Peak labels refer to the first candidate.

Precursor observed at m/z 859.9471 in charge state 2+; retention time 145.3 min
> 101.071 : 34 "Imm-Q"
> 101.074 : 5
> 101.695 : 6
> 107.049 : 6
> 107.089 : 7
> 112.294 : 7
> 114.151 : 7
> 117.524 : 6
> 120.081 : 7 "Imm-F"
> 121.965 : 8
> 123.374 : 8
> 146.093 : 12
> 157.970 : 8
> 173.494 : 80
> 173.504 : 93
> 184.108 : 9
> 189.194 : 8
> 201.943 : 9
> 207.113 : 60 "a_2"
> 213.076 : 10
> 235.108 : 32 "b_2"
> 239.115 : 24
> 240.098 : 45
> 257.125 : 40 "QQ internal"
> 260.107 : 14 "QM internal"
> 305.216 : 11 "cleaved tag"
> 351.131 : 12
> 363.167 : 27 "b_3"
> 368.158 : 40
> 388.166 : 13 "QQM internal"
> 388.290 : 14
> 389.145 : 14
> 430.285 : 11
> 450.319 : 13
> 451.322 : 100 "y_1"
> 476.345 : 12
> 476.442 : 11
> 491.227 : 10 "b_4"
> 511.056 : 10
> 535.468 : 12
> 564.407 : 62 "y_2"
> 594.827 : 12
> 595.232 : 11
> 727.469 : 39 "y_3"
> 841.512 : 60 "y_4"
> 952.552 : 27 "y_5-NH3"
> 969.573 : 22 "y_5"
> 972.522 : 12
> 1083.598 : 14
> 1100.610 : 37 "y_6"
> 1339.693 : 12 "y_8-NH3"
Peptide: SFQQQMQNYLK(+304.21) (99%)
Calculated mass: 1717.8782 Da | Matched intensity: 52% | Bond coverage: 9 of 10 | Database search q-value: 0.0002 | Organism: Mus musculus | Observed mass: 1717.880 Da | Order not fixed by the main ion series: S1-F2

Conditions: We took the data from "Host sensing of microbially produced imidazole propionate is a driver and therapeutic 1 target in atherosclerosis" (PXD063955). Sample origin: Mus musculus. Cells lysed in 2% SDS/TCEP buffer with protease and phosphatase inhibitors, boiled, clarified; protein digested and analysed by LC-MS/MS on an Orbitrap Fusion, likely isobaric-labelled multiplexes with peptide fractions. Digest: trypsin. Instrument = Orbitrap Fusion; fragmentation = HCD.